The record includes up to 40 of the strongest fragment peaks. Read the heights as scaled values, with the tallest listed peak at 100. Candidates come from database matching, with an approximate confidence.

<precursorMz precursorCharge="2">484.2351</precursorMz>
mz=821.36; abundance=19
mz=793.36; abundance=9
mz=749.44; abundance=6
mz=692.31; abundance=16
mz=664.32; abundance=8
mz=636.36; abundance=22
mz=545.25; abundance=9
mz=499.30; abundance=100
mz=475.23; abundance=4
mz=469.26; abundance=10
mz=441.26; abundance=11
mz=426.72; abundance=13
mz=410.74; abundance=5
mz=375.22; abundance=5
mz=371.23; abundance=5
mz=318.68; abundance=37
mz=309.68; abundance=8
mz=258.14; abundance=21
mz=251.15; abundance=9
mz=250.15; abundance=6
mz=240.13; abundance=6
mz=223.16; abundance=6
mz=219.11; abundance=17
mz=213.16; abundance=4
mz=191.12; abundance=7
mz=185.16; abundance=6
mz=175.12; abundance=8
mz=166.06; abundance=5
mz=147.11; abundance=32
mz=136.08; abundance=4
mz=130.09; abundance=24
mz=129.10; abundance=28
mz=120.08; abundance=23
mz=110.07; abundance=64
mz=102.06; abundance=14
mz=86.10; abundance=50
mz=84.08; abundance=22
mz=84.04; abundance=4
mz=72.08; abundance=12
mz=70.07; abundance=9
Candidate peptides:
1. DRWSFEK (very high, 99%)
Mods: none
Chemical formula: C44H62N12O13
Mass error: -0.3 ppm
Intensity explained: 37%
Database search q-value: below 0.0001
Source protein: Glutamate dehydrogenase (Pden_3872, A1B8U4)
Position in protein: 396-402
Neutral mass: 966.456 Da
Assignments: 147.11 = y1 +K; 426.72 = y6^2; 545.25 = b4; 692.31 = b5 +F; 821.36 = b6 +E; 129.10 = y1-H2O; 130.09 = y1-NH3; 258.14 = y2-H2O; 664.32 = a5; 793.36 = a6; 475.23 = p-H2O^2; 84.04 = Imm-E-H2O; 84.08 = Imm-K-NH3; 102.06 = Imm-E; 120.08 = Imm-F
Apparently also in the isolation window: FAIHPVAGR (2+, m/z 484.28): 175.12 = y1; 219.11 = b2; 469.26 = b4; 499.30 = y5; 636.36 = y6; 749.44 = y7

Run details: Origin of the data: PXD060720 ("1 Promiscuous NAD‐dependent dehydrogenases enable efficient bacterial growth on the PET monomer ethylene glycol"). The biological material was derived from Paracoccus denitrificans SD1. Sample conditions: material: cells. Peptides were produced with trypsin as the protease. Spectra from Orbitrap Exploris 480, fragmentation method HCD.